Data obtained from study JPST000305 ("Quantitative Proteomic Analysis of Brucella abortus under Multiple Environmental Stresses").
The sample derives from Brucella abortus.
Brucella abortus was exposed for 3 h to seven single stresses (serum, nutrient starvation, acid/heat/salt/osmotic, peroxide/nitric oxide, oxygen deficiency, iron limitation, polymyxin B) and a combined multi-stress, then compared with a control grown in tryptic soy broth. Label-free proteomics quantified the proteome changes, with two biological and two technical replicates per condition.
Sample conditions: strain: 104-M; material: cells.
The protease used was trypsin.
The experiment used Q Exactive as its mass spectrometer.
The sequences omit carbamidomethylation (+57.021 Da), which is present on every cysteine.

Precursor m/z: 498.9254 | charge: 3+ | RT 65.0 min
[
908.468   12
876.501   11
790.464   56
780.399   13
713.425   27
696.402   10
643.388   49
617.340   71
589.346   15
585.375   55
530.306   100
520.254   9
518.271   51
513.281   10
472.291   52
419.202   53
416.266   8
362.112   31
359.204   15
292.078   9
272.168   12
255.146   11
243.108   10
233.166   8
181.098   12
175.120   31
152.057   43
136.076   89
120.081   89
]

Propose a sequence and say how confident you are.
  SNCMVIFINQIR, almost certain

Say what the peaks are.
120.081  immonium F
175.120  y1
362.112  b3
416.266  y3
513.281  y4-NH3
530.306  y4
643.388  y5
790.464  y6
Another precursor seems to contribute: RFDVVYQLLSPR (3+, m/z 498.28): y3 359.204, y4 472.291, b4 518.271, y5 585.375, b5 617.340, y7 876.501, b7 908.468